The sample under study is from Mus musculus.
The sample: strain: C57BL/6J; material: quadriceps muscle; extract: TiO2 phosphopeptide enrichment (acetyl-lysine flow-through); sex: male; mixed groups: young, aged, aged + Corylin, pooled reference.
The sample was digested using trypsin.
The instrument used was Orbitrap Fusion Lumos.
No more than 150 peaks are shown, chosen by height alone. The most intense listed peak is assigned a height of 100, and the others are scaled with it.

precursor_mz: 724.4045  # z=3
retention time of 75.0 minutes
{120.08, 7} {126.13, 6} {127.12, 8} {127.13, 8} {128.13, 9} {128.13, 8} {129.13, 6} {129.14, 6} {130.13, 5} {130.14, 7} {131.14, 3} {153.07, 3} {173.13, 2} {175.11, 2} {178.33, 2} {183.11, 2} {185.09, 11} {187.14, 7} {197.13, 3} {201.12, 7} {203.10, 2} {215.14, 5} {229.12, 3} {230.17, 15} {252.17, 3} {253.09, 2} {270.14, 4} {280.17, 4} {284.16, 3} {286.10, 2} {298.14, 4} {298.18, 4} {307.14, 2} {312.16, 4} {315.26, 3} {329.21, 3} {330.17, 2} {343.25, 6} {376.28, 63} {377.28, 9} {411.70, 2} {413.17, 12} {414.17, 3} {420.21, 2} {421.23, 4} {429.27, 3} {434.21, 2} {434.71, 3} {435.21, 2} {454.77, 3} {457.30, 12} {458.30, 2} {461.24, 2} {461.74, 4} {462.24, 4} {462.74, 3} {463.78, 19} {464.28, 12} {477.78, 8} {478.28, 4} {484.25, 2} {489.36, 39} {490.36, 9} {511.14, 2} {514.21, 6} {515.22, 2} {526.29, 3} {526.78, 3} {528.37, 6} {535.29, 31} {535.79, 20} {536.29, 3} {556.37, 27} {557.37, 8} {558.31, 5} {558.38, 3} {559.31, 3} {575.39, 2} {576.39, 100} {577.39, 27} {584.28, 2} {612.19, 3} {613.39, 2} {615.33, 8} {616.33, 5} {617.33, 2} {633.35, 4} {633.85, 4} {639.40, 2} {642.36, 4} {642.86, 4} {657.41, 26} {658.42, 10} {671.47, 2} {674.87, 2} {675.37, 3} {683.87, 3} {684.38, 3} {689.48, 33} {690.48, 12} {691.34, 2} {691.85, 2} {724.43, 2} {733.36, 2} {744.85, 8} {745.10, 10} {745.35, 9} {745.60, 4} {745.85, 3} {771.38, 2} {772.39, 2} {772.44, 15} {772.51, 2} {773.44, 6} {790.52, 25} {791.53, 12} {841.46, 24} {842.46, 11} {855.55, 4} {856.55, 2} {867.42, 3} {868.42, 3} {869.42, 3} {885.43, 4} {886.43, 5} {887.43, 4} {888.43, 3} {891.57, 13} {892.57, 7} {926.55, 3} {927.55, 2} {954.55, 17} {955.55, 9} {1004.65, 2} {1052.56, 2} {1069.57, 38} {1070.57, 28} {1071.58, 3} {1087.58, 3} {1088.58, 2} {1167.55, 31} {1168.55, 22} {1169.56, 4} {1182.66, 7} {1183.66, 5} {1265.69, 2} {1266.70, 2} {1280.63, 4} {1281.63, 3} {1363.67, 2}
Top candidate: [TMT6plex]-INVTDS[Phospho]LDLTTLSIK[TMT6plex]
Match confidence: 0.99
Runners-up: n/a
Theoretical neutral mass: 2170.1904 Da | Matched intensity: 70% | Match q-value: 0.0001 | Observed mass: 2170.192 Da
Fragment matches: 376.28: y1 | 489.36: y2 | 576.39: y3 | 689.48: y4 | 790.52: y5 | 891.57: y6 | 1004.65: y7 | 343.25: b1 | 457.30: b2 | 556.37: b3 | 657.41: b4 | 772.44: b5 | 1167.55: b8 | 1280.63: b9 | 558.38: y3-H2O | 671.47: y4-H2O | 772.51: y5-H2O | 639.40: b4-H2O | 841.46: b6-H3PO4 | 954.55: b7-H3PO4 | 1069.57: b8-H3PO4 | 1182.66: b9-H3PO4 | 1363.67: b10-H2O | 315.26: a1 | 528.37: a3 | 173.13: int VT-CO | 175.11: int TT-CO | 183.11: int VT-H2O | 185.09: int TT-H2O | 187.14: int LT-CO | 197.13: int LT-H2O | 201.12: int VT | 203.10: int TT | 215.14: int LT | 229.12: int LD | 312.16: int DLT-H2O | 330.17: int DLT | 511.14: int DS[Phospho]LD | 230.17: tag ion | 126.13: tag reporter | 127.12: tag reporter | 127.13: tag reporter | 128.13: tag reporter | 128.13: tag reporter | 129.13: tag reporter | 129.14: tag reporter | 130.13: tag reporter | 130.14: tag reporter | 131.14: tag reporter | 377.28: y1 isotope | 458.30: b2 isotope | 490.36: y2 isotope | 557.37: b3 isotope | 577.39: y3 isotope | 658.42: b4 isotope | 690.48: y4 isotope | 773.44: b5 isotope | 791.53: y5 isotope | 842.46: b6-H3PO4 isotope | 892.57: y6 isotope | 955.55: b7-H3PO4 isotope | 1070.57: b8-H3PO4 isotope | 1071.58: b8-H3PO4 2nd isotope | 1168.55: b8 isotope | 1169.56: b8 2nd isotope | 1183.66: b9-H3PO4 isotope | 1281.63: b9 isotope